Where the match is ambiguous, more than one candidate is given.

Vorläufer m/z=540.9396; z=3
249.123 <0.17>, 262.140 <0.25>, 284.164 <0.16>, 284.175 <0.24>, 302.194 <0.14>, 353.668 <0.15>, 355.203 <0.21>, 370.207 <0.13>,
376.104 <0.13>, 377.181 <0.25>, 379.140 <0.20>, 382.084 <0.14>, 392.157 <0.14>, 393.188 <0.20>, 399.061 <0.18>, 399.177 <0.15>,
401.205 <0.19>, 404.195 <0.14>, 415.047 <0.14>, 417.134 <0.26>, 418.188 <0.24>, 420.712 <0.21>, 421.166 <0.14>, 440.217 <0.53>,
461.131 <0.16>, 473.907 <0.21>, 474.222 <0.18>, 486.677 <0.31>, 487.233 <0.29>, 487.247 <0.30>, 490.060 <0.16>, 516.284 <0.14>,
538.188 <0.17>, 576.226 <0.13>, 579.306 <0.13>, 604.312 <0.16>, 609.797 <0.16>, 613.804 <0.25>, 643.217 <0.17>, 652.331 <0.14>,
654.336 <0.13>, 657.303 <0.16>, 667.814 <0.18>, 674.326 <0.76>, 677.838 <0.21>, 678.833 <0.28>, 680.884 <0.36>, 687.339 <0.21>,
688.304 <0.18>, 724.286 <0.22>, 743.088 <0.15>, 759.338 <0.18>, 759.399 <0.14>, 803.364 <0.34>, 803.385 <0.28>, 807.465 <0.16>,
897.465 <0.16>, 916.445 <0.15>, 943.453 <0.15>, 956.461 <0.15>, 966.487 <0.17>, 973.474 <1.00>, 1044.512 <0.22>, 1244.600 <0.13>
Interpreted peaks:
  249.123 b2+
  284.175 y2+
  377.181 b3+
  393.188 y6-H2O++
  399.177 int. NFH
  487.247 y8++
  579.306 y10++
  613.804 y11-H2O++
  657.303 y5-NH3+
  674.326 y5+
  677.838 y12-H2O++
  687.339 b7-H2O+
  803.364 y6+
  916.445 y7+
  956.461 y8-NH3+
  973.474 y8+
  1044.512 y9+
Ranked matches:
- TFQSIAGLEENFHK (prob. 0.99)
Precursor error: +1.6 ppm | Bonds covered: 9 of 13 | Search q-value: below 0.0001 | Protein match: Myc box-dependent-interacting protein 1 (BIN1, O00499) | Protein's organism: Homo sapiens | Neutral mass: 1619.797 Da | Peptide ends: one end was not made by the enzyme | Order taken from the database: T1-F2, E10-F12, H13-K14

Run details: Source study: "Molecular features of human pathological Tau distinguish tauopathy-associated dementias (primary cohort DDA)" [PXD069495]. The analysed material came from Homo sapiens. Sample details: material: cerebral cortex; clinical group: chronic traumatic encephalopathy; extract: sarkosyl-insoluble fraction. Proteins were digested with trypsin. Analysis was carried out on timsTOF Pro.